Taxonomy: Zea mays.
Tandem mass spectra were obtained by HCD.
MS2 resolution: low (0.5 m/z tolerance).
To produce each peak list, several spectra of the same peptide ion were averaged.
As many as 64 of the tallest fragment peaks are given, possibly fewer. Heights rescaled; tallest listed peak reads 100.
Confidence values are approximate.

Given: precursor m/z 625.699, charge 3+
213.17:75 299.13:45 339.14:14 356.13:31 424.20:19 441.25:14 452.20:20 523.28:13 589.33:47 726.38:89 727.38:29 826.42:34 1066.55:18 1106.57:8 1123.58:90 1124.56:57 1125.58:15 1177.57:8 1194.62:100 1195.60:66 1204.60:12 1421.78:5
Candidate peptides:
  VLGIANIAGQIVHEITAR (90%)
Monoisotopic mass: 1874.0738 Da
Identified fragments: 213.17: b2; 356.13: y9+++; 589.33: y5; 726.38: y6; 727.38: y6 isotope; 1066.55: y9; 1106.57: y10-NH3; 1123.58: y10; 1124.56: y10 isotope; 1177.57: y11-NH3; 1194.62: y11; 1195.60: y11 isotope; 1421.78: y13